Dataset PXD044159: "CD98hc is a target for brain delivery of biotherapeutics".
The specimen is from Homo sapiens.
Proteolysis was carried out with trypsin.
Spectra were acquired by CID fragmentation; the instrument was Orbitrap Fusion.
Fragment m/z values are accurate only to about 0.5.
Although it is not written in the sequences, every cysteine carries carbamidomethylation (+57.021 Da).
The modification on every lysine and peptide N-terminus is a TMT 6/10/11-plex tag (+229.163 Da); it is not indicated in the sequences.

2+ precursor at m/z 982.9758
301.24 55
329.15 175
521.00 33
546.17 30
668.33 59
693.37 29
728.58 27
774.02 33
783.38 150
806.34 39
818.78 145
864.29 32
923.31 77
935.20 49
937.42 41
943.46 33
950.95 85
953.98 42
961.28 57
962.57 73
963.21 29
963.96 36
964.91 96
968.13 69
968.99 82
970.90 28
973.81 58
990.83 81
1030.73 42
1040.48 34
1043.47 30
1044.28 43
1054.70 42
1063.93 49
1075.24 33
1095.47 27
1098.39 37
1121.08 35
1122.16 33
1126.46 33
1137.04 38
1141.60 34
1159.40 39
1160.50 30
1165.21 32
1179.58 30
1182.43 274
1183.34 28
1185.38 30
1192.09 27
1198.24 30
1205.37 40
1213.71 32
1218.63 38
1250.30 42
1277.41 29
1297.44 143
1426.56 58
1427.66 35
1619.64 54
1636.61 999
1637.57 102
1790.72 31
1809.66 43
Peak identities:
- y5+, 693.37
- y6+ +I, 806.34
- y9+ +CSE, 1182.43
- y10+ +D, 1297.44
- y11+ +E, 1426.56
- y13+ +PL, 1636.61
- y13++, 818.78
- b1+ +V, 329.15
- b4+ +PLE, 668.33
- b5+ +D, 783.38
- b6+ +C, 943.46
- b8+ +SE, 1159.40
- b13+, 1790.72
- y13-NH3+, 1619.64
- b8-H2O+, 1141.60
- a1+, 301.24
- b8+ M+1, 1160.50
- y9+ M+1, 1183.34
- y11+ M+1, 1427.66
- y13+ M+1, 1637.57
Sequences that fit:
  VPLEDCSEINCMIR: 0.99
Modified residues: only the fixed ones
Precursor mass error: +0.1 ppm
Matched intensity: 57%
Bonds covered: 8 of 13
Protein match: DENN domain-containing protein 3 (DENND3, A2RUS2)